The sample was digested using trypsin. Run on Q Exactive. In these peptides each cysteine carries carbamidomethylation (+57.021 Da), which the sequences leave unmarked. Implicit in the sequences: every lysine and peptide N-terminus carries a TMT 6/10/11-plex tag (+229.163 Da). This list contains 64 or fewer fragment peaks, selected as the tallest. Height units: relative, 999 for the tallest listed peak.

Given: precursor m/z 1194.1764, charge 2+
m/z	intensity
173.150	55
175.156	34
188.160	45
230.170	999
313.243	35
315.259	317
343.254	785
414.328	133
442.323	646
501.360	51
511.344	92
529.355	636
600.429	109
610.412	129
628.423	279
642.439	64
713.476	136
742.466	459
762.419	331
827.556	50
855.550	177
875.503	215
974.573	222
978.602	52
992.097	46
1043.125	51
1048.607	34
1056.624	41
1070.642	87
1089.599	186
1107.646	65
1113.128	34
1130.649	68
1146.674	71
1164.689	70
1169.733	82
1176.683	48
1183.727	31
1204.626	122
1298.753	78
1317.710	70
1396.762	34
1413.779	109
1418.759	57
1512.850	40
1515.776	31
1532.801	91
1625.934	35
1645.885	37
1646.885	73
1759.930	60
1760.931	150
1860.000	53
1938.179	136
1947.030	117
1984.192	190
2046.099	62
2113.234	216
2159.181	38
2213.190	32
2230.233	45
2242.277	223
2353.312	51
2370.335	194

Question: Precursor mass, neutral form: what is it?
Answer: 2386.338 Da, the result of (m/z minus 1.00728) times 2.

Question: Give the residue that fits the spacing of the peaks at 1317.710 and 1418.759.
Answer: Subtraction gives 101.049, which matches the residue mass of threonine (T) (101.048).

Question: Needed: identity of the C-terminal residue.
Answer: Residue: glutamine (Q).

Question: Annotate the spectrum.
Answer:
m/z 230.170: tag ion
m/z 315.259: a1
m/z 343.254: b1
m/z 414.328: a2
m/z 442.323: b2
m/z 501.360: a3
m/z 511.344: b3-H2O
m/z 529.355: b3
m/z 600.429: a4
m/z 610.412: b4-H2O
m/z 628.423: b4
m/z 742.466: b5
m/z 762.419: y4
m/z 827.556: a6
m/z 855.550: b6
m/z 875.503: y5
m/z 974.573: y6
m/z 992.097: b14²⁺
m/z 1056.624: b15²⁺
m/z 1070.642: b8
m/z 1089.599: y7
m/z 1183.727: b9
m/z 1204.626: y8
m/z 1298.753: b10
m/z 1317.710: y9
m/z 1396.762: b11-NH3
m/z 1413.779: b11
m/z 1418.759: y10
m/z 1512.850: b12
m/z 1515.776: y11-NH3
m/z 1532.801: y11
m/z 1625.934: b13
m/z 1645.885: y12
m/z 1759.930: y13

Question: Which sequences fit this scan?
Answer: LVSVNLNTIDDVLKEEQ
P(correct): 0.99
Also possible: n/a

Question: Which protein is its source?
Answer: Chromosome partition protein Smc (smc, A0AAN1ZNG0), residues 1172 to 1188; number of other genes with the same peptide: 4.